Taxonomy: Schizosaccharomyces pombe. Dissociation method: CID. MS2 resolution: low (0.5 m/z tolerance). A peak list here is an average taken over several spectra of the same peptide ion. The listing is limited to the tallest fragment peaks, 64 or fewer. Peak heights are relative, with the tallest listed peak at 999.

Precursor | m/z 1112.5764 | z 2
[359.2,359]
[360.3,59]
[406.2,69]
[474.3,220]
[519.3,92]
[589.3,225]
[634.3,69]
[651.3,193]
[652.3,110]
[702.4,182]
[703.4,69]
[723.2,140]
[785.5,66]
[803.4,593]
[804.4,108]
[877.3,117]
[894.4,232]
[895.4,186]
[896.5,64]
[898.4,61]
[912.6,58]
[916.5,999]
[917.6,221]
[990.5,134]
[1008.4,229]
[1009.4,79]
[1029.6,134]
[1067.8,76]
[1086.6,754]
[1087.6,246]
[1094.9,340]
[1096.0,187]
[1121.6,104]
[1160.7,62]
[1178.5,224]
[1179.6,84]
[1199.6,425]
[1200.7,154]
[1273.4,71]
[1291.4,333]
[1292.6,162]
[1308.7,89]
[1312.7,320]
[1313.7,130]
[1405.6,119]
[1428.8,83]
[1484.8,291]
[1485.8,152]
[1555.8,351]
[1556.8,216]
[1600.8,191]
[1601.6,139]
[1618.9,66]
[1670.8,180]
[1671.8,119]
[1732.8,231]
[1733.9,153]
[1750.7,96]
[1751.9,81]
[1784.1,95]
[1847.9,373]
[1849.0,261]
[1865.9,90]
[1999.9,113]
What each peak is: 359.2 y3; 474.3 y4; 589.3 y5; 702.4 y6; 803.4 y7; 916.5 y8; 1029.6 y9; 1086.6 y10; 1199.6 y11; 1312.7 y12; 1484.8 y14; 1555.8 y15; 1670.8 y16; 1784.1 y17; 912.6 b10; 1308.7 b14; 1865.9 b19; 785.5 y7-H2O; 898.4 y8-H2O; 651.3 b7-H2O; 723.2 b8-NH3; 894.4 b10-H2O; 1008.4 b11-NH3; 1121.6 b12-NH3; 1178.5 b13-NH3; 1618.9 b17-NH3; 1847.9 b19-H2O; 360.3 y3 isotope; 703.4 y6 isotope; 804.4 y7 isotope; 917.6 y8 isotope; 1009.4 b11-NH3 isotope; 1087.6 y10 isotope; 1179.6 b13-NH3 isotope; 1200.7 y11 isotope; 1313.7 y12 isotope; 1485.8 y14 isotope; 1556.8 y15 isotope; 1671.8 y16 isotope; 1849.0 b19-H2O isotope
Ranking:
1. QPGASLDAGDILGILTLDDPSR (confidence 99%)
Mods: none; Molecular formula: C95H158N26O35; Calculated monoisotopic mass: 2223.1383 Da; Intensity explained: 73%; Taxon: Schizosaccharomyces pombe